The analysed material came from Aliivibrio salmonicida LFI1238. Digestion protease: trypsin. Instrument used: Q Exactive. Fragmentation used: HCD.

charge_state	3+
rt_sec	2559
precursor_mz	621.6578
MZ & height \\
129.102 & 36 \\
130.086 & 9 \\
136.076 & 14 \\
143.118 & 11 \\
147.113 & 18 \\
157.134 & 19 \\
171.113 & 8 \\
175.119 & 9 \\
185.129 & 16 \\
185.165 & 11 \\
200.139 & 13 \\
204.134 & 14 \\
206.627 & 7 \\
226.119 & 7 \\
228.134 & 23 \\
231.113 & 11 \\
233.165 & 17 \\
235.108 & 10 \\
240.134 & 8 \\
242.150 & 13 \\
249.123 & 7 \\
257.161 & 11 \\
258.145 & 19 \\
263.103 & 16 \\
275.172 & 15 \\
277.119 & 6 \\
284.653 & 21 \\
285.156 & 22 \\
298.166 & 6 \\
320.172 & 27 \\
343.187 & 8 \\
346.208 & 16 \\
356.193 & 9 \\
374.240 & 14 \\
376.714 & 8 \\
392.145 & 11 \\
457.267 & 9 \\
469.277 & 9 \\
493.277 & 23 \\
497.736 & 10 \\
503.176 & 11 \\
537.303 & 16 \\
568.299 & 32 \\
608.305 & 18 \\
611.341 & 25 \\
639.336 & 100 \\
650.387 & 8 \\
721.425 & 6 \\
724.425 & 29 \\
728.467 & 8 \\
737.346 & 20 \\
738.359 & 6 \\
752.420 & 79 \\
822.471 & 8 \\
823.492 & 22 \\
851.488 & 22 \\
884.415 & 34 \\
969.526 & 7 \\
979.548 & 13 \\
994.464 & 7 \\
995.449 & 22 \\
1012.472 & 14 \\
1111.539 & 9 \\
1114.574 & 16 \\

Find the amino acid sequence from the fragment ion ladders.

With m/z 621.6578 and charge 3+, the precursor has a neutral mass of 1861.952 Da.

y series, C-terminal residue first, counted from water plus a proton (19.018):
y1 147.113: +128.095 = K
y2 275.172: +128.059 = Q
y3 346.208: +71.036 = A
y4 493.277: +147.069 = F
y5 608.305: +115.028 = D
y6 737.346: +129.041 = E
y7 884.415: +147.069 = F
y8 1012.472: +128.057 = Q
y9 1111.539: +99.067 = V
Step from the last y ion to MH+: 751.42 = a gap of unknown composition

The b-ion series, read from the N-terminus, with a start of 1.007 (one proton):
b2 343.187: +342.180 = perhaps R + W (order unknown)
b4 568.299: +225.112 = perhaps P + Q (order unknown)
b5 639.336: +71.037 = A
b6 752.420: +113.084 = L/I
b7 851.488: +99.068 = V
b8 979.548: +128.060 = Q

From these steps alone: [342.180 Da][225.112 Da]ALVQFEDFAQK. Any L could be I.

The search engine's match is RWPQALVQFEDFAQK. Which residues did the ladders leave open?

342.180 = RW (calculated 342.180)
225.112 = PQ (calculated 225.111)
The whole peptide comes to 1861.948 Da, against 1861.952 measured.

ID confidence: 0.99
Peak identities:
| m/z | ion |
|---|---|
| 639.336 | b5 |
| 752.420 | b6 |
| 129.102 | y1-18 |
| 884.415 | y7 |
| 568.299 | b4 |
| 724.425 | a6 |
| 320.172 | b5^2 |
| 611.341 | a5 |
| 493.277 | y4 |
| 228.134 | int VQ |
| 851.488 | b7 |
| 995.449 | y8-17 |
| 823.492 | a7 |
| 284.653 | b4^2 |
| 737.346 | y6 |
| 157.134 | int AL-28 |
| 258.145 | y2-17 |
| 147.113 | y1 |
| 608.305 | y5 |
| 346.208 | y3 |
| 263.103 | int DF |
| 185.129 | int AL |
| 275.172 | y2 |
| 1012.472 | y8 |
| 979.548 | b8 |
| 200.139 | int VQ-28 |
| 257.161 | y2-18 |
| 392.145 | int FED |
| 497.736 | y8-18^2 |
| 235.108 | int DF-28 |
| 130.086 | y1-17 |
| 1111.539 | y9 |
| 376.714 | b6^2 |
| 343.187 | b2 |
| 994.464 | y8-18 |
| 226.119 | int PQ |
| 249.123 | int FE-28 |
| 277.119 | int FE |